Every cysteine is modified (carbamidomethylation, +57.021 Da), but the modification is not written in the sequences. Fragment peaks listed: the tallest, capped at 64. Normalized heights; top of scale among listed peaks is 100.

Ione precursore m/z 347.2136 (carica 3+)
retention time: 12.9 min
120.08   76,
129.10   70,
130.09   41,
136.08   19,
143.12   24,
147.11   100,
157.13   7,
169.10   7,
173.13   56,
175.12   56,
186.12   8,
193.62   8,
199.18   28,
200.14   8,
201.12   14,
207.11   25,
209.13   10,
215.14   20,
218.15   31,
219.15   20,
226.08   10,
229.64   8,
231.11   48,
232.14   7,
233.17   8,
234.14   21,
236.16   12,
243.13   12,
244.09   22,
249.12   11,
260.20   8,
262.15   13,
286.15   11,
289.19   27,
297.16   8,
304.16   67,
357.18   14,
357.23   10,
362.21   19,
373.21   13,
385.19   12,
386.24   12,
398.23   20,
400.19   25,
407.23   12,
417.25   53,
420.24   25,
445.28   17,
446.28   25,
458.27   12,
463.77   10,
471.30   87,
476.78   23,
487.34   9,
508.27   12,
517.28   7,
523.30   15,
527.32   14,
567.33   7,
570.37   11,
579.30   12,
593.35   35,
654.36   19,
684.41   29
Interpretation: LLENVPAKR
Reliability: 99%
Modifications: none; Monoisotopic mass: 1038.6186 Da; Precursor error: +0.4 ppm; Backbone bonds with an ion: 6 of 8; Measured neutral mass: 1038.619 Da
Peak assignments: 175.12 = y1, 199.18 = a2, 236.16 = y4++, 357.23 = y3-NH3, 398.23 = y7-H2O++, 407.23 = y7++, 463.77 = y8++, 471.30 = y4, 570.37 = y5, 684.41 = y6

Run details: Cleaved with trypsin. The technique used to fragment the peptides was HCD.